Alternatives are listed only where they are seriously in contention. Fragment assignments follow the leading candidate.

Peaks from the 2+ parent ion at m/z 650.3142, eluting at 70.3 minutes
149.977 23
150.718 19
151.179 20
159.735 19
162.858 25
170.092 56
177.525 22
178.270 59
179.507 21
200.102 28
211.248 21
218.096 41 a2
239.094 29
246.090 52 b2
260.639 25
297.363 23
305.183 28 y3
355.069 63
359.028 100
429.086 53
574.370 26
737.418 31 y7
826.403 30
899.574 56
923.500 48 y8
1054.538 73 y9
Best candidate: NMMWYGVLGTK
Posterior probability: 0.90
Other contenders: none found
Molecular formula: C59H90N14O15S2; Theoretical neutral mass: 1298.6152 Da; Error: -1.0 ppm; Intensity explained: 28%; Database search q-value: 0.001; From protein: Diacylglycerol kinase delta (Dgkd, E9PUQ8); Protein positions: 799-809; Observed mass: 1298.614 Da; Stretches of unproven order: N1-M2, Y5-L8, G9-K11

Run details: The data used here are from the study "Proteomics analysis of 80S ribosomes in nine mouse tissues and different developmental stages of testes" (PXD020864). Sample: Mus musculus. Conditions of this sample: material: brain; time: adult; extract: 80S ribosome (monosome) proteins. Digest: trypsin. Run on Orbitrap Fusion Lumos, fragmented with HCD.